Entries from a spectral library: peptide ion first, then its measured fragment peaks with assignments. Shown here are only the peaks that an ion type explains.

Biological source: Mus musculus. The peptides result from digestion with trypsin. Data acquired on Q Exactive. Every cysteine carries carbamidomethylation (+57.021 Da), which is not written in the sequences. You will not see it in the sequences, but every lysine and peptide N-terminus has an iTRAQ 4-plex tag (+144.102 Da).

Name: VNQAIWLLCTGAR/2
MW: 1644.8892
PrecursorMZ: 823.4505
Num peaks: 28
145.108 73 cleaved tag
159.092 23 immonium W
175.119 47 y1+
216.182 21 a1+
243.109 17 internal NQ
244.177 28 b1+
272.176 12 internal IW-CO
300.171 25 internal IW
303.177 12 y3+
314.146 19 internal NQA
358.221 26 b2+
387.199 15 y4-NH3+
404.225 13 y4+
413.255 15 internal IWL
458.285 30 a3+
486.280 86 b3+
529.322 16 a4+
547.230 15 y5-NH3+
557.317 100 b4+
564.256 20 y5+
670.402 40 b5+
677.341 29 y6+
790.425 38 y7+
976.504 90 y8+
1089.588 50 y9+
1160.626 46 y10+
1288.683 20 y11+
1402.727 50 y12+
Conf.: 99%

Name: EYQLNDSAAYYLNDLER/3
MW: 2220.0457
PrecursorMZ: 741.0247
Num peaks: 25
136.076 100 immonium Y
145.108 8 cleaved tag
175.119 31 y1+
230.077 12 internal ND
274.152 13 b1+
343.161 13 internal LND
417.245 37 y3+
437.216 17 b2+
532.273 9 y4+
537.280 10 a3+
565.274 81 b3+
629.290 7 y5-NH3+
646.315 38 y5+
678.358 39 b4+
759.400 55 y6+
792.402 18 b5+
907.428 29 b6+
922.463 54 y7+
976.449 25 b7-H2O+
994.459 14 b7+
1047.487 11 b8-H2O+
1065.497 14 b8+
1085.526 35 y8+
1136.535 18 b9+
1156.563 19 y9+
Conf.: 99%

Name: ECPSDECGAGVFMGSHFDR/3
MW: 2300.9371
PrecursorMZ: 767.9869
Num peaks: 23
110.071 16 immonium H
120.081 34 immonium F
133.043 21 immonium C(cam)
145.109 28 cleaved tag
175.119 53 y1+
274.152 14 b1+
434.183 68 b2+
437.214 20 y3+
574.273 15 y4+
600.258 11 b4-H2O+
618.268 30 b4+
661.306 14 y5+
715.286 12 b5-H2O+
718.328 79 y6+
733.295 100 b5+
849.368 59 y7+
862.338 44 b6+
996.436 82 y8+
1079.390 24 b8+
1095.505 12 y9+
1150.426 14 b9+
1152.528 29 y10+
1207.447 33 b10+
Conf.: 99%